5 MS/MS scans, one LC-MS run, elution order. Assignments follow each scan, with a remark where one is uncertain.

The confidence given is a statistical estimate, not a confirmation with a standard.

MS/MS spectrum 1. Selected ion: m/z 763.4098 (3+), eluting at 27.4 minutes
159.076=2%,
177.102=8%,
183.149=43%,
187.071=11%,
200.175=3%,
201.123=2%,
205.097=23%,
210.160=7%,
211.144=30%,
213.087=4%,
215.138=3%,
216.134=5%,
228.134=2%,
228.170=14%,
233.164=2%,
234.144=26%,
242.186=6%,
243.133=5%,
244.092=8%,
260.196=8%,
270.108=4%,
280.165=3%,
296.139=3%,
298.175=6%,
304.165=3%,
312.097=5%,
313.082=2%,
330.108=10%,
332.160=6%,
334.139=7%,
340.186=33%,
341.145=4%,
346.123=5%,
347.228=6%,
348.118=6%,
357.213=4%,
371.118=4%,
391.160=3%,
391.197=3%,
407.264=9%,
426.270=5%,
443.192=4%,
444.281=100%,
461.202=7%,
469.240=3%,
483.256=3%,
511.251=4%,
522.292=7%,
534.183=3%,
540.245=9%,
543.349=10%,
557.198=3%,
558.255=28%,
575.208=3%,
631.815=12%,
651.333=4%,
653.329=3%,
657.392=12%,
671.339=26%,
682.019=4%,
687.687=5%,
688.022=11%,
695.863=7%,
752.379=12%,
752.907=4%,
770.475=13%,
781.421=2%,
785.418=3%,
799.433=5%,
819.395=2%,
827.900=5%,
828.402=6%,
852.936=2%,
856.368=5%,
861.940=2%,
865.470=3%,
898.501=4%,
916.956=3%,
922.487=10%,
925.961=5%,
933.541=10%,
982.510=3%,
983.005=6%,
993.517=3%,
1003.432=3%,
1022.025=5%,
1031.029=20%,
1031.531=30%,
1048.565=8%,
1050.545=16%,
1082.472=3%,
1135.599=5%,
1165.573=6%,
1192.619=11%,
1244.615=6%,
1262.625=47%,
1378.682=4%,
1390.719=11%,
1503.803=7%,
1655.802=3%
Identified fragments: 260.196 (y2 +IK) | 407.264 (y3 +F) | 522.292 (y4 +D) | 651.333 (y5 +E) | 752.379 (y6 +T) | 865.470 (y7 +L) | 922.487 (y8 +G) | 993.517 (y9 +A) | 1050.545 (y10 +G) | 1165.573 (y11 +D) | 1262.625 (y12 +P) | 631.815 (y12^2) | 1390.719 (y13 +K) | 695.863 (y13^2) | 1503.803 (y14 +I) | 925.961 (y16^2 +EW(+31.99)) | 982.510 (y17^2 +L) | 1031.029 (y18^2 +P) | 687.687 (y18^3) | 228.170 (b2 +KV) | 785.418 (b6) | 898.501 (b7 +I) | 242.186 (y2-H2O) | 1244.615 (y12-H2O) | 916.956 (y16-H2O^2) | 1022.025 (y18-H2O^2) | 210.160 (b2-H2O) | 211.144 (b2-NH3) | 200.175 (a2) | 244.092 (int(DGA)) | 270.108 (int(PDG)) | 340.186 (int(PLE)) | 341.145 (int(PDGA)) | 346.123 (int(TED)) | 443.192 (int(LEW(+31.99)-H2O)) | 461.202 (int(LEW(+31.99))) | 511.251 (int(PDGAGL)) | 558.255 (int(PLEW(+31.99))) | 671.339 (int(PLEW(+31.99)I)) | 799.433 (int(PLEW(+31.99)IK)) | 688.022 (y18^3+i) | 983.005 (y17^2+i) | 1031.531 (y18^2+i)
Plausible peptides:
1) KVPLEW(+31.99)IKPDGAGLTEDFIK | 85%
Molecular formula: C106H166N24O32
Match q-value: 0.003
Order not shown by the fragments: K1-V2, E5-W6, I19-K20

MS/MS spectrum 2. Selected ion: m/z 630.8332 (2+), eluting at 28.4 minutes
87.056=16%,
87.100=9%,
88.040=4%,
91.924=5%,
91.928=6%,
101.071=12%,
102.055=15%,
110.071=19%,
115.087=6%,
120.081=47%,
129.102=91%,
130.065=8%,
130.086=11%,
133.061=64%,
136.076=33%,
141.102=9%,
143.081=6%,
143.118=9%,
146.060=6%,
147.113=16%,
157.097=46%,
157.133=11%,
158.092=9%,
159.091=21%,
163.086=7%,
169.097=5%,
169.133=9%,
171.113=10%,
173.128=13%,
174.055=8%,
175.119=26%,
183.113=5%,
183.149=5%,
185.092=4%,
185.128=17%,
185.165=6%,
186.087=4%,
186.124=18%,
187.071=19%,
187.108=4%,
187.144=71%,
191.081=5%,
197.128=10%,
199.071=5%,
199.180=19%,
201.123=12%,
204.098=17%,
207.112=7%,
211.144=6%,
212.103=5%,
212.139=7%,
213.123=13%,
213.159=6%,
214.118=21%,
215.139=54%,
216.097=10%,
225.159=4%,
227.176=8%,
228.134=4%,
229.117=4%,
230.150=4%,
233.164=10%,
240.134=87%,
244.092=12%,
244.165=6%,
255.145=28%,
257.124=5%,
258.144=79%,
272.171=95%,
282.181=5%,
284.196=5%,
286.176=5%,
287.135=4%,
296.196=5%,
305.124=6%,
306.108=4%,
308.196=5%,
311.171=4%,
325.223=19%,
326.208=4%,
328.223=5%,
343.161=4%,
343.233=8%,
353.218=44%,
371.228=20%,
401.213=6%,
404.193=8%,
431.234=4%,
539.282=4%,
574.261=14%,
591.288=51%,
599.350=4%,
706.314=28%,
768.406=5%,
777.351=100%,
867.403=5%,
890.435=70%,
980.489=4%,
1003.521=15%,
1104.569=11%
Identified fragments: 175.119 (y1 +R) | 272.171 (y2 +P) | 401.213 (y3 +E) | 591.288 (y4 +W(+3.99)) | 706.314 (y5 +D) | 777.351 (y6 +A) | 890.435 (y7 +I) | 1003.521 (y8 +L) | 1104.569 (y9 +T) | 157.097 (b2 +GV) | 258.144 (b3 +T) | 371.228 (b4 +L) | 158.092 (y1-NH3) | 255.145 (y2-NH3) | 574.261 (y4-NH3) | 240.134 (b3-H2O) | 353.218 (b4-H2O) | 129.102 (a2) | 230.150 (a3) | 343.233 (a4) | 157.133 (int(IA-CO)) | 173.128 (int(VT-CO)) | 183.113 (int(VT-H2O)) | 185.128 (int(IA)) | 187.071 (int(AD)) | 187.144 (int(TL-CO)) | 197.128 (int(TL-H2O)) | 199.180 (int(LI-CO)) | 201.123 (int(VT)) | 215.139 (int(TL)) | 227.176 (int(LI)) | 306.108 (int(DW(+3.99))) | 328.223 (int(TLI)) | 88.040 (imm. D) | 102.055 (imm. E) | 159.091 (imm. W)
Plausible peptides:
1) GVTLIADW(+3.99)EPR | 90%
Molecular formula: C56H89N15O18
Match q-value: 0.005
Order not shown by the fragments: G1-V2

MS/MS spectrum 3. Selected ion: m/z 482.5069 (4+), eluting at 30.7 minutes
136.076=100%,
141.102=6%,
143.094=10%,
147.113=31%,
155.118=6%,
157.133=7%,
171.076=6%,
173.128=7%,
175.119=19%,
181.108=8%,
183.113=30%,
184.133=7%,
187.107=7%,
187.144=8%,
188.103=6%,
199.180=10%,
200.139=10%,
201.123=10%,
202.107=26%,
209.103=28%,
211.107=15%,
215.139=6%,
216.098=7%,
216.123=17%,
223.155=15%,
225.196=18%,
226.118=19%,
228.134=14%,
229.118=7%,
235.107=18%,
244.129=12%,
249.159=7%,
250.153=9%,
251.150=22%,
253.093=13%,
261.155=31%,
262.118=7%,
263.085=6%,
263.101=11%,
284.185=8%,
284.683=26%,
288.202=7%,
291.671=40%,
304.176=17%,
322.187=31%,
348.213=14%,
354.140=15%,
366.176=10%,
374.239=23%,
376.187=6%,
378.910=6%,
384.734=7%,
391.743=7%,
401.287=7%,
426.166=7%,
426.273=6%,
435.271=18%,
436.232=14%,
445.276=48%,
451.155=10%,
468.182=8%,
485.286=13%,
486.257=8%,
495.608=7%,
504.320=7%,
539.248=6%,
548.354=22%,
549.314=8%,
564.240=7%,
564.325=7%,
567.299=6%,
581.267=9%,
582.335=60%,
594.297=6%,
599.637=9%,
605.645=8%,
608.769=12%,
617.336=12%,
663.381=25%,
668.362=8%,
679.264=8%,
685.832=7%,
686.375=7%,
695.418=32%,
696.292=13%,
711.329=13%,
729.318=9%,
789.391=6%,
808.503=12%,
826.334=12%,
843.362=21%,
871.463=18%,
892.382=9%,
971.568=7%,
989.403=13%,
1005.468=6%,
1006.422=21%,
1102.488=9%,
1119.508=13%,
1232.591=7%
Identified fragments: no assignments
Plausible peptides: unknown

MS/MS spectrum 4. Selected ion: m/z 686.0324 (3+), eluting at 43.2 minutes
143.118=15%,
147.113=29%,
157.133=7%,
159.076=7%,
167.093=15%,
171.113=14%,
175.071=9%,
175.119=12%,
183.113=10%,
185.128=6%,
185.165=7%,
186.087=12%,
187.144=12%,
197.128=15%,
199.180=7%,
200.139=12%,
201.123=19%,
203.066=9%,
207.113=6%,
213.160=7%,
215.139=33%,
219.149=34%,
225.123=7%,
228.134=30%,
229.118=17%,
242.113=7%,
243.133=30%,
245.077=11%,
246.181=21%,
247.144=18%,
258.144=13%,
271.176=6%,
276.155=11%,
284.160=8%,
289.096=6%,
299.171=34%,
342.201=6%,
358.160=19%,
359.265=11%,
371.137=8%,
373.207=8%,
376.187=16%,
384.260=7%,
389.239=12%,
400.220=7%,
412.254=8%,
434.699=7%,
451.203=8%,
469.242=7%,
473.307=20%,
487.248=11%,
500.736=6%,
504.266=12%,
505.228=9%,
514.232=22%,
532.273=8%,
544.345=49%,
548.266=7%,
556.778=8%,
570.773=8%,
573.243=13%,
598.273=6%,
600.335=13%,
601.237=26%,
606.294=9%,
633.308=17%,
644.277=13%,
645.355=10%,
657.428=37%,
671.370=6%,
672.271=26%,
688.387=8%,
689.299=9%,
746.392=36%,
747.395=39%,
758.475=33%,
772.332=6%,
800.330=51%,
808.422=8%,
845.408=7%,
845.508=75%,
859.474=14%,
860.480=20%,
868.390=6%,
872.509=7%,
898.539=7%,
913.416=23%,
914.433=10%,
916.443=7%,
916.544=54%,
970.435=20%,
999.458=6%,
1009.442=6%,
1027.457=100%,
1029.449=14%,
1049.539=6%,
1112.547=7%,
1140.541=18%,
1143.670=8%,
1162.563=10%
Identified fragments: 147.113 (y1 +K) | 246.181 (y2 +V) | 359.265 (y3 +I) | 473.307 (y4 +N) | 544.345 (y5 +A) | 657.428 (y6 +L) | 758.475 (y7 +T) | 845.508 (y8 +S) | 916.544 (y9 +A) | 1143.670 (y12 +GGL) | 203.066 (b2 +DS) | 601.237 (b5 +FGH(+57.02)) | 672.271 (b6 +A) | 800.330 (b7 +Q) | 913.416 (b8 +L) | 970.435 (b9 +G) | 1027.457 (b10 +G) | 514.232 (b10^2) | 1140.541 (b11 +L) | 570.773 (b11^2) | 606.294 (b12^2 +A) | 898.539 (y9-H2O) | 1009.442 (b10-H2O) | 505.228 (b10-H2O^2) | 175.071 (a2) | 573.243 (a5) | 644.277 (a6) | 772.332 (a7) | 999.458 (a10) | 1112.547 (a11) | 143.118 (int(LG-CO)) | 157.133 (int(LA-CO)) | 159.076 (int(AS)) | 171.113 (int(LG)) | 185.128 (int(LA)) | 185.165 (int(IV-CO)) | 186.087 (int(AN)) | 187.144 (int(TL-CO)) | 197.128 (int(TL-H2O)) | 200.139 (int(NI-CO)) | 213.160 (int(IV)) | 215.139 (int(TL)) | 228.134 (int(NI)) | 299.171 (int(QLG)) | 373.207 (int(LAST)) | 400.220 (int(TLAN)) | 412.254 (int(LANI)) | 451.203 (int(GH(+57.02)AQ))
Plausible peptides:
1) DSFGH(+57.02)AQLGGLASTLANIVK | 70%

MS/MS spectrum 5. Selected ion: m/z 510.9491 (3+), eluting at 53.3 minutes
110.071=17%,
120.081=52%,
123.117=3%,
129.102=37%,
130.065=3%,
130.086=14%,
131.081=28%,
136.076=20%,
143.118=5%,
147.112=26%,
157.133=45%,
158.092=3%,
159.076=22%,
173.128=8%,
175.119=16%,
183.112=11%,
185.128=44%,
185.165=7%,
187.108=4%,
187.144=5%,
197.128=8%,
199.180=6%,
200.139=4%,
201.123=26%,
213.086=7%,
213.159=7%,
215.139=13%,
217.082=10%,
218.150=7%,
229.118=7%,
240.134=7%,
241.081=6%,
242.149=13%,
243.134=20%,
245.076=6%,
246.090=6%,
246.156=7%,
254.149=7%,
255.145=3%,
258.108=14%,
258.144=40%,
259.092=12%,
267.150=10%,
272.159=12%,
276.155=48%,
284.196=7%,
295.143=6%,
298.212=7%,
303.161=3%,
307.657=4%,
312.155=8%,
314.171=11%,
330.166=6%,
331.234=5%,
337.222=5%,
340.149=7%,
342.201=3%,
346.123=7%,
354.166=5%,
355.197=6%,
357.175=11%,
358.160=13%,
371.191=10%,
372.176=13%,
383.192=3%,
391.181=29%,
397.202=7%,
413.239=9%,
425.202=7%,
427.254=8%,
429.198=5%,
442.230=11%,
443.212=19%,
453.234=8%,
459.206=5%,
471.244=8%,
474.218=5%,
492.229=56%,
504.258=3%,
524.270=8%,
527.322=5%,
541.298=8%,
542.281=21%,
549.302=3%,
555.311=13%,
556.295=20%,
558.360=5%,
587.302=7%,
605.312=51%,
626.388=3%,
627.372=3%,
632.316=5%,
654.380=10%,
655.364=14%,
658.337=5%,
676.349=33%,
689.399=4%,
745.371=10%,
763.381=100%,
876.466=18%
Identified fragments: 147.112 (y1 +K) | 276.155 (y2 +E) | 391.181 (y3 +D) | 492.229 (y4 +T) | 605.312 (y5 +L) | 303.161 (y5^2) | 676.349 (y6 +A) | 763.381 (y7 +S) | 876.466 (y8 +I) | 185.128 (b2 +LA) | 298.212 (b3 +I) | 427.254 (b4 +Q(+0.98)) | 556.295 (b5 +E) | 655.364 (b6 +V) | 129.102 (y1-H2O) | 130.086 (y1-NH3) | 258.144 (y2-H2O) | 474.218 (y4-H2O) | 587.302 (y5-H2O) | 658.337 (y6-H2O) | 330.166 (y6-NH3^2) | 745.371 (y7-H2O) | 157.133 (a2) | 627.372 (a6) | 131.081 (int(SA-CO)) | 159.076 (int(SA)) | 173.128 (int(IS-CO)) | 183.112 (int(IS-H2O)) | 185.165 (int(VI-CO)) | 187.144 (int(LT-CO)) | 197.128 (int(LT-H2O)) | 201.123 (int(IS)) | 213.159 (int(VI)) | 215.139 (int(LT)) | 217.082 (int(TD)) | 229.118 (int(EV)) | 241.081 (int(Q(+0.98)E-H2O)) | 243.134 (int(IQ(+0.98))) | 245.076 (int(DE)) | 254.149 (int(ISA-H2O)) | 259.092 (int(Q(+0.98)E)) | 272.159 (int(ISA)) | 314.171 (int(AIQ(+0.98))) | 340.149 (int(Q(+0.98)EV-H2O)) | 342.201 (int(EVI)) | 346.123 (int(TDE)) | 354.166 (int(IQ(+0.98)E-H2O)) | 358.160 (int(Q(+0.98)EV)) | 372.176 (int(IQ(+0.98)E)) | 443.212 (int(AIQ(+0.98)E)) | 459.206 (int(LTDE)) | 471.244 (int(IQ(+0.98)EV))
Plausible peptides:
1) LAIQ(+0.98)EVISALTDEK | 90%
2) LAIQEVISALTDEK picked at isotope +1 | 5%
Molecular formula: C67H115N15O25
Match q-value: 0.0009
Order not shown by the fragments: L1-A2

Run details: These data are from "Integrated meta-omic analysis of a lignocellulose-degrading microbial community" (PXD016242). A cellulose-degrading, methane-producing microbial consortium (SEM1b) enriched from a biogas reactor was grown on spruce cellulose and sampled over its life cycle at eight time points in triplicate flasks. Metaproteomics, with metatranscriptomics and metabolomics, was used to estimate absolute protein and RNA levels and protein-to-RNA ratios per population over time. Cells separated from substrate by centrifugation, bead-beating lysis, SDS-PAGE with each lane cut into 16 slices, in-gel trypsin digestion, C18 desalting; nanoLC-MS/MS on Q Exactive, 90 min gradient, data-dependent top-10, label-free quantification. Sample details: organism: SEM1b microbial consortium (Ruminiclostridium thermocellum, Coprothermobacter proteolyticus, Methanothermobacter thermautotrophicus and others); material: cells from culture; medium: spruce cellulose medium; time: 18 h. The digest was prepared with trypsin. For these measurements the instrument was Q Exactive and fragmentation was done by HCD.